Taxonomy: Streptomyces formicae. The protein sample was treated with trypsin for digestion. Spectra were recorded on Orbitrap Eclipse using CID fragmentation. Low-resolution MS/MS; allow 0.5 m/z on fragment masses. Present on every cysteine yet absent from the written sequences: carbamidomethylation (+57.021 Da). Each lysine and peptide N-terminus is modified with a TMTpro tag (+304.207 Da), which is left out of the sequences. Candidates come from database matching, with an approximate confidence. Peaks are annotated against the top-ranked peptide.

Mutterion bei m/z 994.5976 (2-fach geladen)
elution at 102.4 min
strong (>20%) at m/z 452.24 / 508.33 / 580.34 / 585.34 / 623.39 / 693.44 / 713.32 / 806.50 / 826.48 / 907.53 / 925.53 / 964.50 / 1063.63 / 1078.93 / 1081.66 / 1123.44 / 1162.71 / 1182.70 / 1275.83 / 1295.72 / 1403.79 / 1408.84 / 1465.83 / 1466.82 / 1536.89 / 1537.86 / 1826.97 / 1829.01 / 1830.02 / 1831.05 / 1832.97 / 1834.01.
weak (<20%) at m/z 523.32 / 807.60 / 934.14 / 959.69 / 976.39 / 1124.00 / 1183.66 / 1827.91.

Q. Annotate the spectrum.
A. b(1) 452.24; b(2) 523.32; b(3) 580.34; y(5) 585.34; b(4) 693.44; y(6) 713.32; b(5) 806.50; b(5) M+1 807.60; y(7) 826.48; b(6) 907.53; y(8) 925.53; b(7) 964.50; b(8) 1063.63; y(10) 1081.66; b(9) 1162.71; y(11) 1182.70; y(11) M+1 1183.66; b(10) 1275.83; y(12) 1295.72; b(11) 1403.79; y(13) 1408.84; y(14) 1465.83; y(14) M+1 1466.82; y(15) 1536.89; y(15) M+1 1537.86

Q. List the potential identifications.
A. FAGLLTGVVIQPLAER
How sure: near certain